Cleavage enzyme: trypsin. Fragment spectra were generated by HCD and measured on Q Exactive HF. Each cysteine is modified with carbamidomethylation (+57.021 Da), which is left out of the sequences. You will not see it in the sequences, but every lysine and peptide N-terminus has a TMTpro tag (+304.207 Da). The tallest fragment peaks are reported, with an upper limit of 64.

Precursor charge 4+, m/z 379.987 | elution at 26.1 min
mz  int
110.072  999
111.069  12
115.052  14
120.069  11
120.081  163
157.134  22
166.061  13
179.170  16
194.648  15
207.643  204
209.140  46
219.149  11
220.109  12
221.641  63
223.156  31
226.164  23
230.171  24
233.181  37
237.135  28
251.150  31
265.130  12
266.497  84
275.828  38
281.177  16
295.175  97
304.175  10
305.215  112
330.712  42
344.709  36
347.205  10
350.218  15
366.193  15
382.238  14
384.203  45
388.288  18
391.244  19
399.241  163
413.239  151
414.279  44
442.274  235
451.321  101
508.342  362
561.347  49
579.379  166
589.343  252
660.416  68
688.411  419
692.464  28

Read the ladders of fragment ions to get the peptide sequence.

Precursor (4+) at m/z 379.987: neutral mass 1515.919 Da.

y series, C-terminal end first, starting from the mass of water plus a proton (19.018):
y1 451.321: +432.303 = K(+304.21)
y2 508.342: +57.021 = G
y3 579.379: +71.037 = A
y4 692.464: +113.085 = L/I
Remaining mass between the last y ion and MH+: 824.46 = residues not identified by this step

Here is the b series, read from the N-terminus and starting from a proton (1.007):
b1 442.274: +441.267 = H with the terminal +304.21
b2 589.343: +147.069 = F
b3 688.411: +99.068 = V

From b 688.411, y 692.464 and the neutral mass: 137.06 = H

The peptide assignment is HFVHLAGK, for which the calculated mass is 1515.917 Da. Telling L from I takes more than these masses.

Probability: 99%
Peaks accounted for:
451.321	y1 +K
226.164	y1(2+)
508.342	y2 +G
579.379	y3 +A
692.464	y4 +L
442.274	b1 +H
221.641	b1(2+)
589.343	b2 +F
295.175	b2(2+)
688.411	b3 +V
344.709	b3(2+)
413.239	b4(2+) +H
275.828	b4(3+)
414.279	a1
561.347	a2
660.416	a3
209.140	internal-VH-CO
223.156	internal-HL-CO
237.135	internal-VH
251.150	internal-HL
350.218	internal-VHL
384.203	internal-FVH
110.072	immonium H
120.081	immonium F
305.215	whole tag